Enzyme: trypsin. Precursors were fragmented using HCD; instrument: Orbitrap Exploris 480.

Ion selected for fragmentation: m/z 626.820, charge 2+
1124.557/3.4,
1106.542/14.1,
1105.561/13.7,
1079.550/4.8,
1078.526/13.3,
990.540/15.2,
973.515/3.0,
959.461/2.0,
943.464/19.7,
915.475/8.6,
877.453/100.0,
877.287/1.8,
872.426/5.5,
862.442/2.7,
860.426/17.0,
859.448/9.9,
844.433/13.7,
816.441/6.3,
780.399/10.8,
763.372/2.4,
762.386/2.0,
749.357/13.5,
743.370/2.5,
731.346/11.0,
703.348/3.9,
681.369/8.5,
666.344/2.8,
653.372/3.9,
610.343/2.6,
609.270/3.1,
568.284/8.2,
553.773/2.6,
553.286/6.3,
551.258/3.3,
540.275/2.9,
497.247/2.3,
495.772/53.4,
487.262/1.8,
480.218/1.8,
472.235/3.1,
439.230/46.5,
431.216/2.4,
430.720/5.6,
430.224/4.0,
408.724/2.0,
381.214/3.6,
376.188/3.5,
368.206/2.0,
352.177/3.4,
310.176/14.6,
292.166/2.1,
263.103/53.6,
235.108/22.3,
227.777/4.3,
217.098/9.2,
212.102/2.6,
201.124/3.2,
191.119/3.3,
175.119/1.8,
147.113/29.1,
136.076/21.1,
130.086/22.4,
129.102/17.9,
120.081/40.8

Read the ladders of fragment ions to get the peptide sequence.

Neutral mass 1251.625 Da (precursor m/z 626.820, 2+).

Reading the y ions from the C-terminus, with water plus a proton (19.018) as the start:
y1 147.113: +128.095 = K
y2 310.176: +163.063 = Y
y3 381.214: +71.038 = A
y 780.399: +399.185 = residues left unassigned
y 877.453: +97.054 = P
y 990.540: +113.087 = L/I
y 1105.561: +115.021 = D
Intact peptide (MH+) less the final y ion: 147.07 = F

The b-ion series, read from the N-terminus, with a start of 1.007 (one proton):
b2 263.103: +262.096 = a gap (could be D + F, or M + M, in either order)
b3 376.188: +113.085 = L/I
b 872.426: +496.238 = residues left unassigned
b 943.464: +71.038 = A
What is left from the last b ion to MH+ less water: 291.16 = a gap (could be K + Y, in either order)

The steps fix FDLP(399.185 Da)AYK, where a mass stands for residues that they leave open. L stands for leucine or isoleucine, which have the same mass.

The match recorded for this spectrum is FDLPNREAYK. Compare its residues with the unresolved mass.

Gap 399.185 -> NRE (399.187)
The whole peptide comes to 1251.625 Da, against 1251.625 measured.

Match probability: 99%
Identified fragments: y7+ at 877.453, b2+ at 263.103, y8++ at 495.772, y7++ at 439.230, immonium F at 120.081, y1+ at 147.113, y1-NH3+ at 130.086, a2+ at 235.108, immonium Y at 136.076, b8+ at 943.464, y1-H2O+ at 129.102, y7-NH3+ at 860.426, y8+ at 990.540, y2+ at 310.176, y9+ at 1105.561, a7+ at 844.433, int(PNREAY) at 731.346, y6+ at 780.399, y7-H2O+ at 859.448, a8+ at 915.475, int(PNREA) at 568.284, y9++ at 553.286, y7-NH3++ at 430.720, b7+ at 872.426, y7-H2O++ at 430.224, y3+ at 381.214, b3+ at 376.188, b8++ at 472.235, y8-NH3+ at 973.515, int(PN) at 212.102, y6-NH3+ at 763.372, int(PNRE) at 497.247, y2-H2O+ at 292.166, y6-H2O+ at 762.386, int(PNR) at 368.206, y8-NH3++ at 487.262